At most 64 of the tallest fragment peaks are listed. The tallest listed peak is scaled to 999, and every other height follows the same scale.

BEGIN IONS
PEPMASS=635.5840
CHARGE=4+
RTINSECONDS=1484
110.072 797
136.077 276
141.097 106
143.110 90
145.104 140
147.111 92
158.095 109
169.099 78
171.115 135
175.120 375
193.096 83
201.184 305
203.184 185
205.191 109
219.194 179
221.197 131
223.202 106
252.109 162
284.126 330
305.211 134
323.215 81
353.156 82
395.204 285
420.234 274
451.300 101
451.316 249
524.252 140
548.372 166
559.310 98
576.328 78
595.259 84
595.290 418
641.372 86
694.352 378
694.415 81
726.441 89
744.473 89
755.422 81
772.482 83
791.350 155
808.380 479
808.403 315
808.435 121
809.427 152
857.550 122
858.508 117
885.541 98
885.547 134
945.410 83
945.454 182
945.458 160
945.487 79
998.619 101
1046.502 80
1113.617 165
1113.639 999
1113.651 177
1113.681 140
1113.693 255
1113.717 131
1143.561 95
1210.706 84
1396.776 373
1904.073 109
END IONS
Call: [+304.2054]-DRPVILDPADPTHNVAEGYR (confidence 0.99)
Mods: an iTRAQ 8-plex tag on the N-terminus
Molecular formula: C104[13C]7H175N32[15N]O35
Theoretical neutral mass: 2538.3134 Da
Error: -2.5 ppm
Explained intensity: 49%
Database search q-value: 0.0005
Protein: Ubiquitin-like domain-containing protein (OASL, A0ABI7YZC6)
Position in protein: 299-318
Organism: Felis catus
Measured neutral mass: 2538.307 Da
Interpreted peaks: 110.072 imm H; 595.290 y5; 694.352 y6; 175.120 y1; 1396.776 b10; 284.126 internal DPA; 808.403 y7; 395.204 y3; 136.077 imm Y; 420.234 b1; 945.454 y8; 1113.651 b7; 252.109 internal HN; 524.252 y4; 305.211 intact tag; 885.547 b5; 857.550 a5; 158.095 y1-17; 998.619 b6; 559.310 b2-17; 1143.561 y10; 641.372 b9(2+); 1210.706 b8; 353.156 internal THN; 755.422 b4-17; 1046.502 y9; 169.099 internal PA

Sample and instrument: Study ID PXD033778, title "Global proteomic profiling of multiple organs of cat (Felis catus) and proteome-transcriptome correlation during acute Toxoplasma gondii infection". This one is from Felis catus. The sample: time: 7 days post-infection. Peptides were produced with trypsin as the protease. The experiment used TripleTOF 5600 as its mass spectrometer.